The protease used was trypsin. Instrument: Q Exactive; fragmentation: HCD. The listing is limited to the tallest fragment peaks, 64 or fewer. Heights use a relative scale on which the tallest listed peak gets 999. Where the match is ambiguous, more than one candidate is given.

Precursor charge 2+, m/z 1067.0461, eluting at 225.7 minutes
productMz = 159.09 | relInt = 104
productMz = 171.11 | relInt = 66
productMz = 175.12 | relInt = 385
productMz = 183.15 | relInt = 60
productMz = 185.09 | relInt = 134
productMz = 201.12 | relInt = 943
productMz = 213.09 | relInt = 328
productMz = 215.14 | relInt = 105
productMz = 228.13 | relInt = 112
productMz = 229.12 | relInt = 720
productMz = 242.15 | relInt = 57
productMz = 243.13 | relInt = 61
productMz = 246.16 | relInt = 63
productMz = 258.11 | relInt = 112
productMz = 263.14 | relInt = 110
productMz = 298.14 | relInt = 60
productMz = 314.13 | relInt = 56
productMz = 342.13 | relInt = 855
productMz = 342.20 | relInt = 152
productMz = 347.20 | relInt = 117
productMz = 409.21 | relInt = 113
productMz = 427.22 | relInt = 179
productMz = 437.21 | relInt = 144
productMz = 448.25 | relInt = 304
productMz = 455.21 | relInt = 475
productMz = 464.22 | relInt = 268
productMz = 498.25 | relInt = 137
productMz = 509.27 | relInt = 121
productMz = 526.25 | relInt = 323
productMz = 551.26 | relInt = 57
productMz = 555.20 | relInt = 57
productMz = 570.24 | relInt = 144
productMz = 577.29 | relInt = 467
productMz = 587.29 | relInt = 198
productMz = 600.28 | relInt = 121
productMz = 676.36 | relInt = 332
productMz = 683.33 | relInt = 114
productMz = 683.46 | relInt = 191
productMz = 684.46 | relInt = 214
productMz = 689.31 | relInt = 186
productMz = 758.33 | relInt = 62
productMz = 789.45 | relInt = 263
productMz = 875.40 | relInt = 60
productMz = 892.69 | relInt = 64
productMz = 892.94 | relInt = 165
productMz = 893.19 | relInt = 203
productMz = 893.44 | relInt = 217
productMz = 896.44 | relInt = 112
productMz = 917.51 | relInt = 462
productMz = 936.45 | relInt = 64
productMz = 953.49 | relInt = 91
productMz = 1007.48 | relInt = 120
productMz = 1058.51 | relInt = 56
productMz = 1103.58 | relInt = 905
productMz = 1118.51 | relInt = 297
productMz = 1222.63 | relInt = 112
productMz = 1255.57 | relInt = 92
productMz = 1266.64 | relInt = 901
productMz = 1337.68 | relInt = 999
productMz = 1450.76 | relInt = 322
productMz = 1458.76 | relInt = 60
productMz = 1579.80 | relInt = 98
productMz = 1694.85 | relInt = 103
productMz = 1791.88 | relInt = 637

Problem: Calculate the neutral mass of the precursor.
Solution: The value is 2132.078 Da, the product of (m/z − 1.00728) and 2.

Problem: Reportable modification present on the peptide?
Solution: Modifications to report: none.

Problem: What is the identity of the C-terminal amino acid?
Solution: Residue: arginine (R).

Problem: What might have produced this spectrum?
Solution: DILPDEIAYWQLVETTAR
Assignment confidence: 99%
Also possible: nothing close

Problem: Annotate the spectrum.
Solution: {"y11": 1337.68, "a2": 201.12, "y9": 1103.58, "y10": 1266.64, "int PDE": 342.13, "b2": 229.12, "y15": 1791.88, "int LPDE": 455.21, "y5": 577.29, "y8": 917.51, "y1": 175.12, "y6": 676.36, "int PD": 213.09, "int PDEIA": 526.25, "y12": 1450.76, "y4": 448.25, "y7": 789.45, "int PDEIAY": 689.31, "b3": 342.20, "int PD-CO": 185.09, "y3": 347.20, "b6": 683.33, "y15^2": 896.44, "int EI-CO": 215.14, "imm(W)": 159.09, "y14": 1694.85, "y13": 1579.80, "y2": 246.16, "int EI": 243.13, "int QL": 242.15}

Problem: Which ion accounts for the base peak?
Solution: The m/z 1337.68 peak is y11, meaning the last 11 residues (AYWQLVETTAR), charge 1+.

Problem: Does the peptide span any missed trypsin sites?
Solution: None.

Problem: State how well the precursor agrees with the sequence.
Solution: Calc. m/z 1067.0468, error -0.6 ppm.

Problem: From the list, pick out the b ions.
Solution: b2, b3 and b6.